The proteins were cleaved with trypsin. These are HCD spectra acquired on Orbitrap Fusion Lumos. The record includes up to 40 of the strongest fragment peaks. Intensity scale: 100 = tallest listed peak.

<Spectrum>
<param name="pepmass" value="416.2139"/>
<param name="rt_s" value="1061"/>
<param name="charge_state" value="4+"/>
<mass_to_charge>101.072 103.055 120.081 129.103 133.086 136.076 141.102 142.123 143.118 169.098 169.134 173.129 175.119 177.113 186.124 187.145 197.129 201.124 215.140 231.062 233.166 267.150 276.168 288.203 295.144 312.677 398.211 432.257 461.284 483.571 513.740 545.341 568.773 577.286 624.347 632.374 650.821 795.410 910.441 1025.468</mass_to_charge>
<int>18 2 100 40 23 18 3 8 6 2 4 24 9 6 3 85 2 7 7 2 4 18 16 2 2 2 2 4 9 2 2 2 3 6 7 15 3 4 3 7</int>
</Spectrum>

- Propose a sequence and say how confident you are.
  TIFFKDDGNYK(cam)TR (90%)

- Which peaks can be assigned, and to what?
  120.081: imm(F)
136.076: imm(Y)
175.119: y1
187.145: a2
197.129: b2-18
215.140: b2
231.062: int. DD
267.150: int. FF-28
276.168: y2
295.144: int. FF
312.677: y4^2+
398.211: y6^2+
461.284: y3
568.773: y9-17^2+
577.286: y9^2+
624.347: y4
650.821: y10^2+
795.410: y6
910.441: y7
1025.468: y8

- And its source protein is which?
  Green fluorescent protein (GFP, P42212, Aequorea victoria), residues 97 to 109.

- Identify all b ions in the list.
  b2.

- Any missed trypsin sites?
  Yes, 1: after K5.